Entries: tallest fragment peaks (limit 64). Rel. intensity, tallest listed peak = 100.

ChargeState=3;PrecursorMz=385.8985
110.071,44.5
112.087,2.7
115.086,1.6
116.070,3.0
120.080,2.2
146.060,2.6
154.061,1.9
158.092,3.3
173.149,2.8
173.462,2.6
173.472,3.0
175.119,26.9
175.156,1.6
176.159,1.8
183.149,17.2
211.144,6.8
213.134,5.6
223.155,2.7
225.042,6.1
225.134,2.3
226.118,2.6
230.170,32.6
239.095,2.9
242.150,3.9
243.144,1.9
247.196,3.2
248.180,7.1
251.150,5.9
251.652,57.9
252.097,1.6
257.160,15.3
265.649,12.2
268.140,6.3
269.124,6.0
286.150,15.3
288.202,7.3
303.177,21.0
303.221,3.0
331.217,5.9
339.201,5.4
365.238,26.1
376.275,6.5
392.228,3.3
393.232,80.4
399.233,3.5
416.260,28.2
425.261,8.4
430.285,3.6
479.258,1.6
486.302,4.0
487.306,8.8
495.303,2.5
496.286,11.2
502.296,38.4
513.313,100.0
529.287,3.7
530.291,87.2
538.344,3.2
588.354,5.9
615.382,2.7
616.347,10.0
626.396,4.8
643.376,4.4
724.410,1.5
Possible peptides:
- (tmt)-YHLPIQR | 0.99
Modifications: a TMT 6/10/11-plex tag on the N-terminus | Elemental formula: C51[13C]4H87N14[15N]O12 | Theoretical neutral mass: 1154.6763 Da | Precursor error: -2.3 ppm | Cleavages seen: 6 of 6 | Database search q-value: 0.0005 | Taxon: Chaetomium thermophilum | Observed mass: 1154.674 Da | Order taken from the database: none
Explained peaks:
imm. H	110.07
imm. R-NH3	112.09
y1-NH3	158.09
y1	175.12
internal LP-CO	183.15
internal LP	211.14
internal HL-CO	223.16
cleaved tag	230.17
internal IQ	242.15
internal HL	251.15
y4++	257.16
b2++	265.65
y2-NH3	286.15
y2	303.18
internal PIQ	339.20
a1	365.24
b1	393.23
y3-NH3	399.23
y3	416.26
y4-H2O	495.30
y4-NH3	496.29
a2	502.30
y4	513.31
b2	530.29
a3	615.38
y5	626.40
b3	643.38

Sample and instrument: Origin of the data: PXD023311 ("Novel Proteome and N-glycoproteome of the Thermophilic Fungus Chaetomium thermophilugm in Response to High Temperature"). Species sampled: Thermochaetoides thermophila. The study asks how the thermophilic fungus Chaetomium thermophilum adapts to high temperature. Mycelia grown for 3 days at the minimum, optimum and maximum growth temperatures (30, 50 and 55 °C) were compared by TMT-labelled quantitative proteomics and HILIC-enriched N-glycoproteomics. Recorded for this sample: strain: CGMCC 3.17990; material: mycelium; medium: CCM medium; time: 3 days growth; temperature: 30, 50 and 55 °C mixed in one TMT set; fraction: 7. Digest: trypsin. Peptides were fragmented with HCD and the spectra were recorded on Q Exactive Plus.